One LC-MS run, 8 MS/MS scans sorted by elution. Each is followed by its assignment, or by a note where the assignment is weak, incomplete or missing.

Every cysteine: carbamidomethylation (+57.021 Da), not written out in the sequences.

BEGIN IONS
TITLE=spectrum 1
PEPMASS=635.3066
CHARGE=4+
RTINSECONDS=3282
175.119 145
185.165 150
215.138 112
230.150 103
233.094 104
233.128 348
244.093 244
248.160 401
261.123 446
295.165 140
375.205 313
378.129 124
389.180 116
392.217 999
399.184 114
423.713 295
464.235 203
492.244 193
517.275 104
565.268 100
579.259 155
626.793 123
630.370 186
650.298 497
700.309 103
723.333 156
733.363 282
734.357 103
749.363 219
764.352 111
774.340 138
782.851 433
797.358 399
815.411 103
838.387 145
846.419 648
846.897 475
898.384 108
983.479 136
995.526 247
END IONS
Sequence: KPYQLIAQDNEPEKPVADSETK and a calcium ion in place of two protons (+37.947 Da), position not fixed by the fragments, low
Ions assigned: 230.150 -> y2-H2O | 233.128 -> int. PY-CO | 244.093 -> int. NE | 248.160 -> y2 | 261.123 -> int. PY | 389.180 -> int. PYQ | 423.713 -> y8²⁺ | 464.235 -> y4 | 517.275 -> b4 | 579.259 -> y5 | 650.298 -> y6 | 749.363 -> y7 | 764.352 -> b20³⁺ | 774.340 -> b13-NH3²⁺ | 782.851 -> b13²⁺ | 838.387 -> b14-NH3²⁺ | 846.419 -> y8 | 846.897 -> b14²⁺ | 898.384 -> y16²⁺

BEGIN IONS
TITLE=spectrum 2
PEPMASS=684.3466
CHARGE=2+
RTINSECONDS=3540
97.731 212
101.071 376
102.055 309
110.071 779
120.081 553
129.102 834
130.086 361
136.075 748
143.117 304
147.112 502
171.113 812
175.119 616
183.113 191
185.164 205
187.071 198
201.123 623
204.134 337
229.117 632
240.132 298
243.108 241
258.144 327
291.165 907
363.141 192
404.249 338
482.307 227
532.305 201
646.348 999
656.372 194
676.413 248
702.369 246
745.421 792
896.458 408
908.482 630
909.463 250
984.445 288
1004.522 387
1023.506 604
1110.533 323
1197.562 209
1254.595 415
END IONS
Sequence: LGSSDYVNQISGK, very high
Molecular formula: C58H94N16O22; Backbone bonds with an ion: 12 of 12; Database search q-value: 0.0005
Ions assigned: 101.071 -> Imm-Q | 129.102 -> y1-H2O | 130.086 -> y1-NH3 | 136.075 -> Imm-Y | 143.117 -> a2 | 147.112 -> y1 | 171.113 -> b2 | 183.113 -> int. IS-H2O | 201.123 -> int. IS | 204.134 -> y2 | 240.132 -> b3-H2O | 243.108 -> int. NQ | 258.144 -> b3 | 291.165 -> y3 | 404.249 -> y4 | 532.305 -> y5 | 646.348 -> y6 | 745.421 -> y7 | 908.482 -> y8 | 1023.506 -> y9 | 1110.533 -> y10 | 1197.562 -> y11 | 1254.595 -> y12

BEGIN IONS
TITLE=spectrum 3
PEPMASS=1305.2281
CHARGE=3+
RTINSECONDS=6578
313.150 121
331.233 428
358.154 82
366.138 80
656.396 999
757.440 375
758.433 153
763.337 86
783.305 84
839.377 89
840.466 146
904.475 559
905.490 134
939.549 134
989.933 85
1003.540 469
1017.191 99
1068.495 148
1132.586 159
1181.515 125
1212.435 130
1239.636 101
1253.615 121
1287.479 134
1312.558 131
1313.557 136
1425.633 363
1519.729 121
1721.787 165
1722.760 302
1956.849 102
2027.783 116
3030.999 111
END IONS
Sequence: IDEPNTPYHNMIGDDEDAYSDSEGNEVM(+15.99)TPDILAK isolated at M+2, moderate; IDEPNTPYHNMIGDDEDAYSDSEGN(+0.98)EVM(+15.99)TPDILAK isolated at M+1, very low
Ions assigned, assuming the first: 313.150 -> int. PNT | 331.233 -> y3 | 358.154 -> b3 | 656.396 -> y6 | 757.440 -> y7 | 904.475 -> y8 | 939.549 -> y9-CH4SO | 1003.540 -> y9 | 1132.586 -> y10 | 1181.515 -> b10 | 1312.558 -> b11 | 1313.557 -> b11+i | 1425.633 -> b12 | 1519.729 -> y14 | 1721.787 -> y16

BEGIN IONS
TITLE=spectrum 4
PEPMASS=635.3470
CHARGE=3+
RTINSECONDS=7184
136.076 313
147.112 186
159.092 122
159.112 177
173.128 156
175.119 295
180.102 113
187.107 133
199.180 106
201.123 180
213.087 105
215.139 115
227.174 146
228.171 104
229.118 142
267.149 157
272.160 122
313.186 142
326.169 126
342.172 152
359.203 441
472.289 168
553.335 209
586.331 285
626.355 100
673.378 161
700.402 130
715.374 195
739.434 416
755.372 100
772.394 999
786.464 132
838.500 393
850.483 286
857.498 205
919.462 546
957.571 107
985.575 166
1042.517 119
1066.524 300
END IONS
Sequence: SVVKPDIVFFGENLPSR, very high
Molecular formula: C88H138N22O25; Backbone bonds with an ion: 11 of 16; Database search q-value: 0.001
Ions assigned: 159.112 -> a2 | 175.119 -> y1 | 187.107 -> b2 | 201.123 -> int. DI-CO | 213.087 -> int. PD | 228.171 -> int. VK | 229.118 -> int. DI | 326.169 -> int. PDI | 342.172 -> y3-NH3 | 359.203 -> y3 | 472.289 -> y4 | 586.331 -> y5 | 626.355 -> b6 | 715.374 -> y6 | 739.434 -> b7 | 755.372 -> y7-NH3 | 772.394 -> y7 | 838.500 -> b8 | 919.462 -> y8 | 957.571 -> a9 | 985.575 -> b9 | 1066.524 -> y9

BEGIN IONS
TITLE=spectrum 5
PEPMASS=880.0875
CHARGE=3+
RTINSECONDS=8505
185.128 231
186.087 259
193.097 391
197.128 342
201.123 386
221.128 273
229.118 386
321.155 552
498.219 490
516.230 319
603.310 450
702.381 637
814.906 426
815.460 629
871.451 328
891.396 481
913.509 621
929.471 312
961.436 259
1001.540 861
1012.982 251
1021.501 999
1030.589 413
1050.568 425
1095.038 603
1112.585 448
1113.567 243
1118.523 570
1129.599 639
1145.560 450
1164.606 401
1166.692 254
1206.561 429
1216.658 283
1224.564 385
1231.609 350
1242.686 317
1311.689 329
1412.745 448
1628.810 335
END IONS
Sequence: GAGYTFGQDISETFNHAN(-17.03)GLTLVSR, very low
Ions assigned: 186.087 -> b3 | 814.906 -> y15²⁺ | 871.451 -> y16²⁺ | 913.509 -> y9 | 1012.982 -> y19-NH3²⁺ | 1021.501 -> y19²⁺ | 1050.568 -> y10 | 1095.038 -> y20²⁺ | 1145.560 -> y21²⁺ | 1164.606 -> y11 | 1311.689 -> y12 | 1412.745 -> y13 | 1628.810 -> y15

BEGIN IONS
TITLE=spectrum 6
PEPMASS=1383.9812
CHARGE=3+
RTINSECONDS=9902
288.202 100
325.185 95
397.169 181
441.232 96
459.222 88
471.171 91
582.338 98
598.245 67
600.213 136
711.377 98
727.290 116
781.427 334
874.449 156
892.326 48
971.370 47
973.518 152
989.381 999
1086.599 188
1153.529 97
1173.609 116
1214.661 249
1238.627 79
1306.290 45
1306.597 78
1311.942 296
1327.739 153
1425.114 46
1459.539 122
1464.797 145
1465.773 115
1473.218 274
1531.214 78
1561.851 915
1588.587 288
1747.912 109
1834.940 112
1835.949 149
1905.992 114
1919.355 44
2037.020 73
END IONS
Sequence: TLPPSDSN(+0.98)EFDPEEDEPTLEASWPHLQLVYEFFIR isolated at M+1, high; TLPPSDSNEFDPEEDEPTLEASWPHLQLVYEFFIR isolated at M+2, very low
Molecular formula: C190H270N42O63; Backbone bonds with an ion: 16 of 34
Ions assigned, assuming the first: 288.202 -> y2 | 397.169 -> int. PPSD | 441.232 -> int. EPTL | 471.171 -> int. DPEE | 582.338 -> y4 | 600.213 -> int. PEEDE | 711.377 -> y5 | 781.427 -> y12²⁺ | 874.449 -> y6 | 973.518 -> y7 | 1086.599 -> y8 | 1173.609 -> y19²⁺ | 1214.661 -> y9 | 1327.739 -> y10 | 1464.797 -> y11 | 1473.218 -> y24²⁺ | 1561.851 -> y12 | 1747.912 -> y13 | 1834.940 -> y14 | 1835.949 -> y14+i | 1905.992 -> y15 | 1919.355 -> y32²⁺

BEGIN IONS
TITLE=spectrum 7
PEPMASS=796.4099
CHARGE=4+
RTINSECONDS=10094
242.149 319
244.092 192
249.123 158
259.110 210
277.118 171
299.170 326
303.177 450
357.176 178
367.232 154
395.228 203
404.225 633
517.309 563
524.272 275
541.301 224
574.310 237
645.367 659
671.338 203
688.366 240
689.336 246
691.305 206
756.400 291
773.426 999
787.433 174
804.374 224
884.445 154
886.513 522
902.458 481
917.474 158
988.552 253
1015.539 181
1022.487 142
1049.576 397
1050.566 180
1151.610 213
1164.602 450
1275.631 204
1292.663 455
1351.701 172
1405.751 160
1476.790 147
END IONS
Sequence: QGLLEFVDITATNNTSAIQDYLQQLTGAR isolated at M+2, moderate; QGLLEFVDITATN(+0.98)NTSAIQDYLQQLTGAR isolated at M+1, very low; QGLLEFVDITATNN(+0.98)TSAIQDYLQQLTGAR isolated at M+1, very low
Ions assigned, assuming the first: 242.149 -> int. IQ | 244.092 -> int. QD | 249.123 -> int. EF-CO | 259.110 -> int. EF-H2O | 277.118 -> int. EF | 299.170 -> b3 | 303.177 -> y3 | 357.176 -> int. IQD | 395.228 -> b4-NH3 | 404.225 -> y4 | 517.309 -> y5 | 524.272 -> b5-NH3 | 541.301 -> b5 | 645.367 -> y6 | 671.338 -> b6-NH3 | 688.366 -> b6 | 756.400 -> y7-NH3 | 773.426 -> y7 | 787.433 -> b7 | 884.445 -> b8-H2O | 886.513 -> y8 | 902.458 -> b8 | 1015.539 -> b9 | 1049.576 -> y9 | 1164.602 -> y10 | 1275.631 -> y11-NH3 | 1292.663 -> y11 | 1405.751 -> y12 | 1476.790 -> y13

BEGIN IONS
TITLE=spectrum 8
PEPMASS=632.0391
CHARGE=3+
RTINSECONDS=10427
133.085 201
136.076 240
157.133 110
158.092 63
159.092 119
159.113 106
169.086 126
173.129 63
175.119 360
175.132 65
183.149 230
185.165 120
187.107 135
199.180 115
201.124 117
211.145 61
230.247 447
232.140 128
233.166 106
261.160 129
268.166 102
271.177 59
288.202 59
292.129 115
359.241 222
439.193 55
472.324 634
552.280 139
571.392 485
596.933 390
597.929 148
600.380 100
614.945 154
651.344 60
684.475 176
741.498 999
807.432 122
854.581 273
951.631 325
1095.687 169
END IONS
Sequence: VSGFFLFGSPLGLVLALR isolated at M+1, very high
Molecular formula: C93H145N21O21; Backbone bonds with an ion: 12 of 17; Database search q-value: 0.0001
Ions assigned: 158.092 -> y1-NH3 | 159.113 -> a2 | 175.119 -> y1 | 183.149 -> int. PL-CO | 187.107 -> b2 | 211.145 -> int. PL | 233.166 -> int. FL-CO | 261.160 -> int. FL | 268.166 -> int. PLG | 271.177 -> y2-NH3 | 288.202 -> y2 | 292.129 -> int. SGF | 359.241 -> y3 | 472.324 -> y4 | 571.392 -> y5 | 651.344 -> b6 | 684.475 -> y6 | 741.498 -> y7 | 854.581 -> y8 | 951.631 -> y9 | 1095.687 -> y11

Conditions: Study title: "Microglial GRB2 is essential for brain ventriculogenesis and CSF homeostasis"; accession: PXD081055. Sample organism: Mus musculus. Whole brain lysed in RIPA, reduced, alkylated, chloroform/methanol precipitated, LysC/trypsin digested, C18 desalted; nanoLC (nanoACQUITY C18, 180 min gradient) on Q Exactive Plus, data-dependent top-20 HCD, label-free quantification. Conditions of this sample: material: whole brain; genotype: wild type (Grb2 fl/fl control). Digestion: trypsin. Note that the data were acquired on Q Exactive Plus with HCD fragmentation.